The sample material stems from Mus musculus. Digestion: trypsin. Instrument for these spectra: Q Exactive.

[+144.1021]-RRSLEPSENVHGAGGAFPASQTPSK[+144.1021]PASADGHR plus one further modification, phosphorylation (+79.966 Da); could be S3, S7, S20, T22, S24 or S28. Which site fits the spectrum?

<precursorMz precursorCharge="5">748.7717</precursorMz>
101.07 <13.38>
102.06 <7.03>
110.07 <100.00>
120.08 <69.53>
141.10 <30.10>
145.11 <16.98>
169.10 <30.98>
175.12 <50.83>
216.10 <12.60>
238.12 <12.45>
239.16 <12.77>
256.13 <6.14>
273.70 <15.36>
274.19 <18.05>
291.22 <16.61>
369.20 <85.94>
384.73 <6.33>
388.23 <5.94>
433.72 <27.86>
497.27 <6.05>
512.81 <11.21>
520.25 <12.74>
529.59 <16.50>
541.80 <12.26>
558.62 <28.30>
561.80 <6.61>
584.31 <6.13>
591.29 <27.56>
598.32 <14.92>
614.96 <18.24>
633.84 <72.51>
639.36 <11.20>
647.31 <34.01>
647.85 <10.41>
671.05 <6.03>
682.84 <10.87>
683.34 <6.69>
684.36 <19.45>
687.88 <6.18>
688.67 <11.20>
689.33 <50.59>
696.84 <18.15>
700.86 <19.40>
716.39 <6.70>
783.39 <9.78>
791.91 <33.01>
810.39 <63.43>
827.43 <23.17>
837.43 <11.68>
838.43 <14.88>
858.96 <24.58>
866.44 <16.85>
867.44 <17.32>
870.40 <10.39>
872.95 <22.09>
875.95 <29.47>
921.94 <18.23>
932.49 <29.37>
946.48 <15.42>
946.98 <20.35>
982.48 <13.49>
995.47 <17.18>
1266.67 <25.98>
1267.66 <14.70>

On the basis of b5 2+ at 433.72 and b5 at 866.44, the site that fits is S3, not S7. S3 fits b9 2+ at 647.31, y14 2+ at 791.91 and y16 2+ at 875.95; the alternative, S20, fails to. S3 fits b9 2+ at 647.31, y14 2+ at 791.91 and y16 2+ at 875.95; the alternative, T22, fails to. The site of modification is S3; the peptide is [+144.1021]-RRS[+79.9663]LEPSENVHGAGGAFPASQTPSK[+144.1021]PASADGHR.

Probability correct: 0.99
Ions assigned: 175.12 y1; 369.20 y3; 810.39 y8; 541.80 y9 2+; 1266.67 y11; 633.84 y11 2+; 684.36 y12 2+; 791.91 y14 2+; 827.43 y15 2+; 875.95 y16 2+; 584.31 y16 3+; 783.39 y23 3+; 866.44 b5; 433.72 b5 2+; 647.31 b9 2+; 696.84 b10 2+; 529.59 b12 3+; 591.29 b15 3+; 921.94 b16 2+; 614.96 b16 3+; 995.47 b17 2+; 867.44 y16-NH3 2+; 384.73 b5-H3PO4 2+; 598.32 b9-H3PO4 2+; 647.85 b10-H3PO4 2+; 716.39 b11-H3PO4 2+; 837.43 b15-H3PO4 2+; 872.95 b16-H3PO4 2+; 946.48 b17-H3PO4 2+; 141.10 internal-PA-CO; 169.10 internal-PA; 216.10 internal-SQ; 238.12 internal-PAS-H2O; 256.13 internal-PAS; 101.07 immonium Q; 102.06 immonium E; 110.07 immonium H; 120.08 immonium F; 145.11 cleaved tag; 946.98 b17-H3PO4 2+ iso1